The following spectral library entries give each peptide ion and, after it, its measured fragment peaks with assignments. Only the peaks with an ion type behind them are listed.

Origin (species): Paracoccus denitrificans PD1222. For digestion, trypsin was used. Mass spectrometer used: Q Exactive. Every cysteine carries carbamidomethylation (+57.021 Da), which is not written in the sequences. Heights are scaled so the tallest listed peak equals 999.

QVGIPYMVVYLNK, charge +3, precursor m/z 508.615
129.103 515 "y1-H2O"
130.087 202 "y1-NH3"
136.076 999 "imm Y"
147.113 444 "y1"
200.139 159 "a2"
228.135 151 "b2"
233.129 222 "internal PY-CO"
235.145 124 "internal VY-CO"
261.124 155 "internal PY"
261.156 565 "y2"
263.140 132 "internal VY"
285.156 151 "b3"
362.209 117 "internal VVY"
374.241 288 "y3"
380.230 206 "b4-H2O"
398.240 270 "b4"
495.293 114 "b5"
537.305 437 "y4"
636.372 433 "y5"
658.359 178 "b6"
735.437 231 "y6"
866.479 131 "y7"
Assignment confidence: secure, 98%

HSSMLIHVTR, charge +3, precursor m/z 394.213
86.097 999 "imm L/I"
104.053 74 "imm M"
110.072 920 "imm H"
158.092 45 "y1-NH3"
175.119 435 "y1"
225.099 69 "b2"
256.651 187 "y4^2"
276.168 83 "y2"
375.235 264 "y3"
425.164 48 "b4-H2O"
443.168 66 "b4"
512.295 279 "y4"
556.255 124 "b5"
625.383 102 "y5"
Assignment confidence: secure, 99%